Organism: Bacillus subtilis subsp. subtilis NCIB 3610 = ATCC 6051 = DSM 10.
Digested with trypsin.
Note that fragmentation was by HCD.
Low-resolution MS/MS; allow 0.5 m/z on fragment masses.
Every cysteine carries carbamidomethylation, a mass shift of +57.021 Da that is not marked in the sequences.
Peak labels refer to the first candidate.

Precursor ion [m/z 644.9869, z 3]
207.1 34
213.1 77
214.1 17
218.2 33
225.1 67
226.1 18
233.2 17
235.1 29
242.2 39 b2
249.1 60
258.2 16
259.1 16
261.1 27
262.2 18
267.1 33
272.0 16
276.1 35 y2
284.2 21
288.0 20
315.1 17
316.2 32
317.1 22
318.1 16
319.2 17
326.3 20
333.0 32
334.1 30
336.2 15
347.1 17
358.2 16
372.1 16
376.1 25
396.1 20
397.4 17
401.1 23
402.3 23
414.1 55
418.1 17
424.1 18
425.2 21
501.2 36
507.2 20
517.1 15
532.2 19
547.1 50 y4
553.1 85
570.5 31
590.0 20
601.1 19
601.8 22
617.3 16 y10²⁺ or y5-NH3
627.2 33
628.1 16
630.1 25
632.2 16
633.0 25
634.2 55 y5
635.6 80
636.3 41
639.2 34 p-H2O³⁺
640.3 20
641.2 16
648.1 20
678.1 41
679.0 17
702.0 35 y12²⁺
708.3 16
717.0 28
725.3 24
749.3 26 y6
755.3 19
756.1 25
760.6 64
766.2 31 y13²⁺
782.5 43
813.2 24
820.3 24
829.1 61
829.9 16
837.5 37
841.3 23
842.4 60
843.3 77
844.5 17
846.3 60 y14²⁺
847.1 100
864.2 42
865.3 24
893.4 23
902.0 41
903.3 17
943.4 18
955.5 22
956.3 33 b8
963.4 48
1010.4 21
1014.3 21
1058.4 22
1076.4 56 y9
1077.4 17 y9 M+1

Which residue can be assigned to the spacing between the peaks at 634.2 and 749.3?
The gap comes to 115.1. The residue that fits is aspartate (D), residue mass 115.0.

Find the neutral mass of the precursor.
1931.939 Da, obtained as 3 × (m/z − 1.00728).

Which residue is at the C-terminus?
Lysine (K).

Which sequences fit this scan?
LQCEGLRVEVDSRDEK
Match confidence: 99%

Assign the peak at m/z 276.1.
The ion observed at m/z 276.1 is y2. It represents the last 2 residues (EK), charge 1+.

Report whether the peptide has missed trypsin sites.
The missed-cleavage count is 2, with no cut after R7 and R13.